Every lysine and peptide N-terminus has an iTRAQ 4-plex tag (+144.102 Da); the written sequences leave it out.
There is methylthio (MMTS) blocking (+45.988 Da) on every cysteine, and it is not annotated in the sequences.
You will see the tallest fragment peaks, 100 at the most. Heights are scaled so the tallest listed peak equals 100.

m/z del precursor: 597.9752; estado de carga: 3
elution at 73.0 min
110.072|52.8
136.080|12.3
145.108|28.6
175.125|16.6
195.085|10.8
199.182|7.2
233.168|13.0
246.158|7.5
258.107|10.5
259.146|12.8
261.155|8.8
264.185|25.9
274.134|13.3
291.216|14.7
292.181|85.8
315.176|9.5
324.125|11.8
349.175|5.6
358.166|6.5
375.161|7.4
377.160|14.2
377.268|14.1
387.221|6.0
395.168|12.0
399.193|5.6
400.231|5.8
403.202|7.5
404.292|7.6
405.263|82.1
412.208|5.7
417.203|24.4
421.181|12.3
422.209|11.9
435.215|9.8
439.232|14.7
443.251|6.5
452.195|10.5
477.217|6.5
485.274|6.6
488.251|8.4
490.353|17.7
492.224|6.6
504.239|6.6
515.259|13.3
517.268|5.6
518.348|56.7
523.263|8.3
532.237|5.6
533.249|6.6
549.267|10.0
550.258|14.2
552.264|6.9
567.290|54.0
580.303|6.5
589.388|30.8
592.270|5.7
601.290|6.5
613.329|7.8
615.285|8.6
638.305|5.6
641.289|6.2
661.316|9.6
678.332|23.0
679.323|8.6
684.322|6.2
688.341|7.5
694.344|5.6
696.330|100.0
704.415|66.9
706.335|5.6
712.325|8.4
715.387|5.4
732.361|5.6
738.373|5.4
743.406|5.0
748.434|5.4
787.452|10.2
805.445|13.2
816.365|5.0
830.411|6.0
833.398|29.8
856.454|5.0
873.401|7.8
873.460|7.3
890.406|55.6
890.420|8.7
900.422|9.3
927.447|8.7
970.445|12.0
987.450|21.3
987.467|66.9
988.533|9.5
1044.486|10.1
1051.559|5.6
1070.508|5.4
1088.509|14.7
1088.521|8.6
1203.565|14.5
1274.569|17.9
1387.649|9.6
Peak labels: 696.330 -> y5, 292.181 -> b1, 405.263 -> b2, 704.415 -> b5, 987.467 -> y8, 518.348 -> b3, 890.406 -> y7, 567.290 -> y4, 110.072 -> imm. H, 589.388 -> b4, 833.398 -> y6, 145.108 -> intact tag, 264.185 -> a1, 417.203 -> y6^2+, 678.332 -> y5-H2O, 1274.569 -> y11, 490.353 -> a3, 439.232 -> y3, 1088.509 -> y9, 377.160 -> internal-HEQ-H2O, 550.258 -> y4-NH3, 377.268 -> a2, 805.445 -> b6, 395.168 -> internal-HEQ, 970.445 -> y8-NH3, 422.209 -> y3-NH3, 258.107 -> internal-EQ, 787.452 -> b6-H2O, 549.267 -> y4-H2O, 1387.649 -> y12, 613.329 -> b10^2+, 873.401 -> y7-NH3, 694.344 -> y12^2+, 1070.508 -> y9-H2O, 816.365 -> y6-NH3
Candidates, best first: {"FIIADTPGHEQYTR": 0.99}
PTMs: only the fixed ones | Chemical formula: C78[13C]3H122N21[15N]O24 | Monoisotopic mass: 1790.9073 Da | Error: -2.0 ppm | Bond coverage: 11 of 13 | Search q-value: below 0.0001 | Observed mass: 1790.904 Da

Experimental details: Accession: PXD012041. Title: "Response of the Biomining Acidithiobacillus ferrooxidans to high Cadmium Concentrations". The sample was sourced from Acidithiobacillus ferrooxidans ATCC 53993. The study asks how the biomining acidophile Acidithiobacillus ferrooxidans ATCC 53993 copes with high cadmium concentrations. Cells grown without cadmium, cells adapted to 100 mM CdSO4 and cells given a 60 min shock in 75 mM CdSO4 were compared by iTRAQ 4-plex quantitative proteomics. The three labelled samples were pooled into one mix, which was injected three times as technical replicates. Conditions of this sample: strain: ATCC 53993; material: cells; itraq mix: control (114), adapted to 100 mM CdSO4 (115), 60 min shock in 75 mM CdSO4 (116). Proteins were digested with trypsin. Instrument for these spectra: TripleTOF 5600.